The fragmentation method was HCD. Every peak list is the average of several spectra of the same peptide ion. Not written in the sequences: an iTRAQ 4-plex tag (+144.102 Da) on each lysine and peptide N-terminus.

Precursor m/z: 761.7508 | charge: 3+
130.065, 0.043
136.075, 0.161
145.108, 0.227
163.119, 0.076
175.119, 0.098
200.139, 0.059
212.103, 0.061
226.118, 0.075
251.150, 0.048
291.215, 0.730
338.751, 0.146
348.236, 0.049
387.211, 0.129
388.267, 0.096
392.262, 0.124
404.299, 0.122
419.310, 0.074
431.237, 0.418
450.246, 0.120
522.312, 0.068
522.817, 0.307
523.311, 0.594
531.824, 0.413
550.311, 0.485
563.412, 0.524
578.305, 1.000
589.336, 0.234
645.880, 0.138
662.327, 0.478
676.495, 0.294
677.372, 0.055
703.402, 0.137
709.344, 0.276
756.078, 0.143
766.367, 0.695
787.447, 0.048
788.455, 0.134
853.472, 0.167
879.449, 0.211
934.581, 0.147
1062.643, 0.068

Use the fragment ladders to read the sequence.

For the precursor at m/z 761.7508 in charge state 3+, the neutral mass is 2282.231 Da.

y ions: C-terminus first, starting mass water plus a proton (19.018):
y1 291.215: +272.197 = K(+144.10)
y2 563.412: +272.197 = K(+144.10)
y3 676.495: +113.083 = L/I
y5 934.581: +258.086 = perhaps E + E
y6 1062.643: +128.062 = Q
Going from the last y ion to the whole peptide (MH+): 1220.59 = residues not identified by this step

Take a proton (1.007) as the start and read the b series from the N-terminus:
b 431.237: +430.230 = residues not identified by this step
b 578.305: +147.068 = F
b 709.344: +131.039 = M
b 766.367: +57.023 = G
b 879.449: +113.082 = L/I

Between the cleavages of b 879.449 and y 1062.643, by the precursor mass: 342.15 = residues not identified by this step

Combined: <430.230>FMGL<342.15>Q<258.086>LKK. These steps give only the mass of each gap. I and L are not distinguished.

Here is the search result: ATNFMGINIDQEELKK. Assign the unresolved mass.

- [+144.1021]-ATN: calculated 430.230, observed 430.230
- NID: calculated 342.154, observed 342.15
- EE: calculated 258.085, observed 258.086
Peptide mass: 2282.231 Da (calculated).

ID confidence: 0.99
What each peak is: 145.108 whole tag, 291.215 y(1), 338.751 y(3)^2, 431.237 b(3), 522.817 y(6)-18^2, 523.311 y(6)-17^2, 531.824 y(6)^2, 550.311 a(4), 563.412 y(2), 578.305 b(4), 589.336 y(7)^2, 645.880 y(8)^2, 676.495 y(3), 709.344 b(5), 756.078 prec-17^3, 766.367 b(6), 853.472 y(12)^2, 879.449 b(7), 934.581 y(5), 1062.643 y(6)